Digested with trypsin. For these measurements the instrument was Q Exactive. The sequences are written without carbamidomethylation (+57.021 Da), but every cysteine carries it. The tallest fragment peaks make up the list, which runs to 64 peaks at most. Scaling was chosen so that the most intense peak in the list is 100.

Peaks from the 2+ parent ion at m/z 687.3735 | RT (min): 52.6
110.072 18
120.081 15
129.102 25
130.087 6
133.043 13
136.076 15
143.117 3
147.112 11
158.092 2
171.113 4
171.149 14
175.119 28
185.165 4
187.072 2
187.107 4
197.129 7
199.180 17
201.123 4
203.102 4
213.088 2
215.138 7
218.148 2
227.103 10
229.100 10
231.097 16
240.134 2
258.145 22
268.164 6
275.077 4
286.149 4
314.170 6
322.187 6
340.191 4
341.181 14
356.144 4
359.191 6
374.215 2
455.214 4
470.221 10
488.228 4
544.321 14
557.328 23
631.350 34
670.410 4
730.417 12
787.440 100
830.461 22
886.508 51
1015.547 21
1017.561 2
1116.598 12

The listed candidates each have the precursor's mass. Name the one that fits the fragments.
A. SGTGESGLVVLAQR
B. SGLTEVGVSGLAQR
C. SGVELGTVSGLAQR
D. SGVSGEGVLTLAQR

SGLTEVGVSGLAQR, choice B.

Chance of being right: 99%
Assignments:
y1	175.119
y3	374.215
y5	544.321
y6	631.350
y7	730.417
y8	787.440
y9	886.508
y10	1015.547
y11	1116.598
b3	258.145
b4	359.191
b5	488.228
y1-NH3	158.092
y2-NH3	286.149
b3-H2O	240.134
b4-H2O	341.181
b5-H2O	470.221
int(GL-CO)	143.117
int(GL)	171.113
int(VS)	187.107
int(LT-H2O)	197.129
int(TE-CO)	203.102
int(TE-H2O)	213.088
int(LT)	215.138
int(TE)	231.097